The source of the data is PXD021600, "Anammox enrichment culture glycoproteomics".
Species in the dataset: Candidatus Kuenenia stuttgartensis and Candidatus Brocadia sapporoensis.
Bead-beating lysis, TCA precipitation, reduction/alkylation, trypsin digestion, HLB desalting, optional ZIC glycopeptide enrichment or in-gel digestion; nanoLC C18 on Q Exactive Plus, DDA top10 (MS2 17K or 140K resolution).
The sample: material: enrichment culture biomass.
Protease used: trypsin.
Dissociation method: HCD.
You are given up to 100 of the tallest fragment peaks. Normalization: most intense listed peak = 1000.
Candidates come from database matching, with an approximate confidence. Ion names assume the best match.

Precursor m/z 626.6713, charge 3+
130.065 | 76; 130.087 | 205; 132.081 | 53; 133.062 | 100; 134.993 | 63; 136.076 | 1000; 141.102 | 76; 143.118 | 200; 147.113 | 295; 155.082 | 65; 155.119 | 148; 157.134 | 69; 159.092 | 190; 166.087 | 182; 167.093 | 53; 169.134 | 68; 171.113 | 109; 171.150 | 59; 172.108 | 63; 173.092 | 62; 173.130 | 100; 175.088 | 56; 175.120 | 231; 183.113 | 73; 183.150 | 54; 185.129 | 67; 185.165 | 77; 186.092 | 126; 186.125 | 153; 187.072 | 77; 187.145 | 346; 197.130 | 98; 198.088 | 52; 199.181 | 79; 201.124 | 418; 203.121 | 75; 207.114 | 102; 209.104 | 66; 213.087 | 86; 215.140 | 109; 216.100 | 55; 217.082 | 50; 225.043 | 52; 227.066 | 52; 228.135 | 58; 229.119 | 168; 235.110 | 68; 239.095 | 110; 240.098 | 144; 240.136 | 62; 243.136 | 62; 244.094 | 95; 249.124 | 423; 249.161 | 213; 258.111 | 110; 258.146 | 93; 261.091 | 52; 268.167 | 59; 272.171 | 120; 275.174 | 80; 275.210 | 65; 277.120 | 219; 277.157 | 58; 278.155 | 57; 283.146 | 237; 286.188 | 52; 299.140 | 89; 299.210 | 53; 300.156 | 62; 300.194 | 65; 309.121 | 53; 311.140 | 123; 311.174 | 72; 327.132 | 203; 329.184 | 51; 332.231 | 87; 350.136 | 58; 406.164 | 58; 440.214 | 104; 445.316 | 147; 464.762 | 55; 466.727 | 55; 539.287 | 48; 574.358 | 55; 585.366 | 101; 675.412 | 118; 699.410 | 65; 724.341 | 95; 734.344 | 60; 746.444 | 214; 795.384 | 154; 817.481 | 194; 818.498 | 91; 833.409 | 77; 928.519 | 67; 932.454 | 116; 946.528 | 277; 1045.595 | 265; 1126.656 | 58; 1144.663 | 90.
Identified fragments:
- y1 +K, 147.113
- y2 +K, 275.210
- y3 +G, 332.231
- y4 +L, 445.316
- y5 +E, 574.358
- y6 +T, 675.412
- y7 +A, 746.444
- y8 +A, 817.481
- y9 +E, 946.528
- y10 +V, 1045.595
- y11 +V, 1144.663
- b2 +FE, 277.120
- b3 +E, 406.164
- b6 +QSL, 734.344
- b7 +V, 833.409
- y1-NH3, 130.087
- y9-H2O, 928.519
- y9-H2O++, 464.762
- y11-H2O, 1126.656
- a2, 249.124
- internal-LGK, 299.210
- internal-VEA, 300.156
- internal-SLV, 300.194
- internal-QSL-H2O, 311.174
- internal-QSL, 329.184
Matches:
1. FEEQSLVVEAATELGKK [almost certain]
Modified residues: none
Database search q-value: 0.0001
From protein: NADPH-dependent FMN reductase-like domain-containing protein (kuste2444, Q1Q6J4)
Residues: 193-209
Precursor neutral mass: 1876.992 Da